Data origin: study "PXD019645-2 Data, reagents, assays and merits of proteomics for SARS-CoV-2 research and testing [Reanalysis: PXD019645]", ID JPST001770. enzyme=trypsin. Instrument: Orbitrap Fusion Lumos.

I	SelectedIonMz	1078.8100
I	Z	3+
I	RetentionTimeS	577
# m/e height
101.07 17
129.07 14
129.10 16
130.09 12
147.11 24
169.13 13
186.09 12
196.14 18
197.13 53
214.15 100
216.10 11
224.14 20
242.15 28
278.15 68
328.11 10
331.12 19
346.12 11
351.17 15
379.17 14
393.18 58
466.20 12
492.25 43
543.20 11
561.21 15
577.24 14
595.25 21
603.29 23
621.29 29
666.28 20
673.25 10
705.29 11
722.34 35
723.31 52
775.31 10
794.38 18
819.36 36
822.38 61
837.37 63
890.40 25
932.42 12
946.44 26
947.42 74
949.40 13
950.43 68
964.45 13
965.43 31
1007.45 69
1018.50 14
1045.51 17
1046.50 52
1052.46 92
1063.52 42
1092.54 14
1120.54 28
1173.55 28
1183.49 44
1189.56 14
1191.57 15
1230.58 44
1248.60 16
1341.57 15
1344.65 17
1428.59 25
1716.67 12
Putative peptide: QLPGSHSEAGVQGLSAGDDSGTMSQDTEVDMK - confident, 99%
Theoretical neutral mass: 3233.4089 Da; Matched intensity: 65%
Fragment ions:
  101.07 a1
  129.07 int(AG)
  129.10 y1-18
  130.09 y1-17
  147.11 y1
  186.09 int(QG)
  214.15 a2
  216.10 int(SQ)
  224.14 b2-18
  242.15 b2
  278.15 y2
  328.11 int(DTE-18)
  331.12 int(SQD)
  346.12 int(DTE)
  379.17 int(PGSH)
  393.18 y3
  466.20 int(PGSHS)
  492.25 y4
  595.25 int(PGSHSE)
  603.29 b6-17
  621.29 y5
  722.34 y6
  819.36 b8-17
  837.37 y7
  890.40 b9-17
  946.44 b10-18
  964.45 b10
  965.43 y8
  1045.51 b11-18
  1046.50 b11-17
  1052.46 y9
  1063.52 b11
  1173.55 b12-18
  1183.49 y10
  1191.57 b12
  1230.58 b13-18
  1248.60 b13
  1341.57 y12
  1344.65 b14-17
  1428.59 y13